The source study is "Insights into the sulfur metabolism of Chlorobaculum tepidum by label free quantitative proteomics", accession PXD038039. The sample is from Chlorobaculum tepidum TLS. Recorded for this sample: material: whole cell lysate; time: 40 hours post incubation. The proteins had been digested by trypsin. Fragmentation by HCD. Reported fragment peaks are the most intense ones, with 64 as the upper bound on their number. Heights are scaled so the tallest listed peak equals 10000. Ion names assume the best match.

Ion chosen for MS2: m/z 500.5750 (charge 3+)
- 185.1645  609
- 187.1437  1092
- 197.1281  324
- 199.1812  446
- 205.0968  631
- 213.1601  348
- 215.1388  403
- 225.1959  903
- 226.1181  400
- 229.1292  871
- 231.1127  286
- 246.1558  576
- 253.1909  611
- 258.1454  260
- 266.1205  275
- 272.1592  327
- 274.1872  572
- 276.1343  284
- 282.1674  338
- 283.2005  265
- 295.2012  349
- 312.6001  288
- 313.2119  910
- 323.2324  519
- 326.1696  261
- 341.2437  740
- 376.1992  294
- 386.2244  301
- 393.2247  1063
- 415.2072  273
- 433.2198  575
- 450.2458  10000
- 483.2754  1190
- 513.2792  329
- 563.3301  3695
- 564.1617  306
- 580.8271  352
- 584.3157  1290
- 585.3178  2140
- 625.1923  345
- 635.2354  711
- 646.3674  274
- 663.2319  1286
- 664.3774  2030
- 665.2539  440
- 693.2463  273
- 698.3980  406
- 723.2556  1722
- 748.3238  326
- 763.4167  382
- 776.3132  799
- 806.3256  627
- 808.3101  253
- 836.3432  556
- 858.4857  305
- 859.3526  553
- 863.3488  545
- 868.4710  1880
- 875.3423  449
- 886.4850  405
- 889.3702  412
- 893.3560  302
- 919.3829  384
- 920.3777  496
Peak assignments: 246.16 y2 +AR; 393.22 y3 +F; 450.25 y4 +G; 563.33 y5 +I; 282.17 y5++; 664.38 y6 +T; 272.16 b3 +SAL; 723.26 b7; 836.34 b8 +L; 229.13 y2-NH3; 376.20 y3-NH3; 433.22 y4-NH3; 646.37 y6-H2O; 185.16 internal VL-CO; 187.14 internal LT-CO; 197.13 internal LT-H2O; 205.10 internal GF; 213.16 internal VL; 215.14 internal LT; 276.13 internal GFA
Peptide call: SALSPDVLTIGFAR with an iron(III) ion in place of three protons (+52.911 Da); the site is not settled
Assignment confidence: probable, 90%
Other candidates: n/a
From protein: Glycogen phosphorylase family protein (CT1596, Q8KC30)
Location: 485-498
Species: Chlorobaculum tepidum